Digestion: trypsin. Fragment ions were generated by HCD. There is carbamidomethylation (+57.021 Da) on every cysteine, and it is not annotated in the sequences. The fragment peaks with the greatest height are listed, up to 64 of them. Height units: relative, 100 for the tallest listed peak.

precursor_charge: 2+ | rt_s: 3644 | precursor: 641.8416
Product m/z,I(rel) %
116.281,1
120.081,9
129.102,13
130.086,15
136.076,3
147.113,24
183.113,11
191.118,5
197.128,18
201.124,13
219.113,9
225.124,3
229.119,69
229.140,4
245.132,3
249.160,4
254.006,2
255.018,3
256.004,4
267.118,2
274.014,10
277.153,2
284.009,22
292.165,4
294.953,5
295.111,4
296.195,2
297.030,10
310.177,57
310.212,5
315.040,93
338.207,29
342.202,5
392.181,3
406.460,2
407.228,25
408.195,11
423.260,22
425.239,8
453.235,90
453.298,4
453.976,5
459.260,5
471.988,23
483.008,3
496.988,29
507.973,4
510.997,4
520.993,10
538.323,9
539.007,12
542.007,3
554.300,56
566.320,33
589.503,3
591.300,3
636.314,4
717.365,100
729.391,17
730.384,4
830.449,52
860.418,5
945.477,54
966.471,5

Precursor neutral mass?
First m/z − 1.00728, then × 2: 1281.669 Da.

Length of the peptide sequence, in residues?
Its length is 10 residues.

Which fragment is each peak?
y1: 147.113
y2: 310.177
y3: 423.260
y4: 554.300
y5: 717.365
y6: 830.449
y7: 945.477
b2: 225.124
b3: 338.207
b4: 453.235
b5: 566.320
b7: 860.418
y1-H2O: 129.102
y1-NH3: 130.086
y2-H2O: 292.165
a2: 197.128
a3: 310.212
a4: 425.239
a5: 538.323
int(LD-CO): 201.124
int(LD): 229.119
int(ML): 245.132
int(LY-CO): 249.160
int(YM-CO): 267.118
int(LY): 277.153
int(YM): 295.111
int(ILD): 342.202
int(DLY): 392.181
int(LYM): 408.195
immonium Y: 136.076

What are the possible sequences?
(-17.03)-QILDLYMLYK
Chance of being right: 0.99

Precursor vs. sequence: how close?
Theory gives m/z 641.8412; the error is then +0.6 ppm.

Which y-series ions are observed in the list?
y1, y2, y3, y4, y5, y6 and y7.

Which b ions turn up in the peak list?
b2, b3, b4, b5 and b7.